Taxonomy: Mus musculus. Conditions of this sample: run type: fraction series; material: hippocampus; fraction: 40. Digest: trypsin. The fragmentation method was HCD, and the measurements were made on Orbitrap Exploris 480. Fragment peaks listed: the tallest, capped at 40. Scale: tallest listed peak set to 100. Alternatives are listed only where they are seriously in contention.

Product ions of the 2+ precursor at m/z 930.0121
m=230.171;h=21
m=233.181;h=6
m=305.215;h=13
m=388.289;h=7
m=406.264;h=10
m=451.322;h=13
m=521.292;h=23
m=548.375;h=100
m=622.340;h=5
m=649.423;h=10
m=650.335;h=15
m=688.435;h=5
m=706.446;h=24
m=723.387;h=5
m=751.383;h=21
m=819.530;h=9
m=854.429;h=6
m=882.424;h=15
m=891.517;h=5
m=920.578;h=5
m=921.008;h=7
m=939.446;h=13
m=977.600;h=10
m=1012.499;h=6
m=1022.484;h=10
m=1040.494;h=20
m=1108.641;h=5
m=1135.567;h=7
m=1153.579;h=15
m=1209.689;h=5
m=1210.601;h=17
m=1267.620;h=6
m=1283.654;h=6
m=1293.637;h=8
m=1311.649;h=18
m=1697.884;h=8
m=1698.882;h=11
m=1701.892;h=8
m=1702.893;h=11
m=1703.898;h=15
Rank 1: [+304.2071]-TDETMGTLGTPK[+304.2071]
Posterior probability: 0.99
PTMs: a TMTpro tag on the N-terminus and a TMTpro tag on K12
Elemental formula: C67[13C]14H137N15[15N]4O27S
Mass error: +5.0 ppm
Matched intensity: 81%
Bond coverage: 11 of 11
Precursor neutral mass: 1858.010 Da
Peak labels: 548.375 y2; 706.446 y4; 521.292 b2; 751.383 b4; 1040.494 b7; 1311.649 b10; 1210.601 b9; 882.424 b5; 650.335 b3; 1153.579 b8; 939.446 b6; 305.215 whole tag; 451.322 y1; 649.423 y3; 406.264 b1; 977.600 y7; 1022.484 b7-H2O; 819.530 y5; 1293.637 b10-H2O; 1135.567 b8-H2O; 921.008 precursor-H2O++; 1012.499 a7; 1283.654 a10; 854.429 a5; 920.578 y6; 1108.641 y8; 688.435 y4-H2O; 622.340 a3; 723.387 a4; 1209.689 y9